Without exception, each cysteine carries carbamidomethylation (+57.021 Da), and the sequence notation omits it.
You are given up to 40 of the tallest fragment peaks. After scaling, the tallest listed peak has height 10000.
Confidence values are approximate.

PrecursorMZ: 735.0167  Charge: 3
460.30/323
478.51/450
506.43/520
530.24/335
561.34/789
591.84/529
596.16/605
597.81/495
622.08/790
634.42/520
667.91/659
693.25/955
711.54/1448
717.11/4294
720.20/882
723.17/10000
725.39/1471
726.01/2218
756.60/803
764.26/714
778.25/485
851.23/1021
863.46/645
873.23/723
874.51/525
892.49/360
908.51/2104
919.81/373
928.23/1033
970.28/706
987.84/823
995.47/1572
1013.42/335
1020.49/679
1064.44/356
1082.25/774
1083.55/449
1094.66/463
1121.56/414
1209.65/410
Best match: TKSE[Methyl]NGLEFTSSGSANTETTK - toss-up; alternatively TKSENGLE[Methyl]FTSSGSANTETTK - long shot; alternatively TK[Methyl]SENGLEFTSSGSANTETTK - long shot
Same sequence; the site is what is uncertain.
Source protein: Non-selective voltage-gated ion channel VDAC1 (VDAC1, P21796) | Protein's organism: Homo sapiens
Fragment annotation under the best match:
693.25	y6
711.54	b14-H2O(2+)
720.20	b14(2+)
764.26	y7
851.23	y8
873.23	b8
908.51	y9
928.23	b18(2+)
987.84	y19(2+)
995.47	y10
1020.49	b9
1064.44	y11-H2O
1082.25	y11
1121.56	b10

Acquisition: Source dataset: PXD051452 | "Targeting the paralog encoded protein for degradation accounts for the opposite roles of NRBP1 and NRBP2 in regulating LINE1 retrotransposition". The sample was taken from Homo sapiens. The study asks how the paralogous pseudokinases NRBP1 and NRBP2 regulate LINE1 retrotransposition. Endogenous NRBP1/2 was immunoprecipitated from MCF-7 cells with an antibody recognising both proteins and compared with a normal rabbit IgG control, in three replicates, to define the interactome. Sample details: strain: MCF-7; material: cells; extract: immunoprecipitate, in-gel trypsin digest. Protein cleavage by trypsin. Fragment m/z values are accurate only to about 0.5.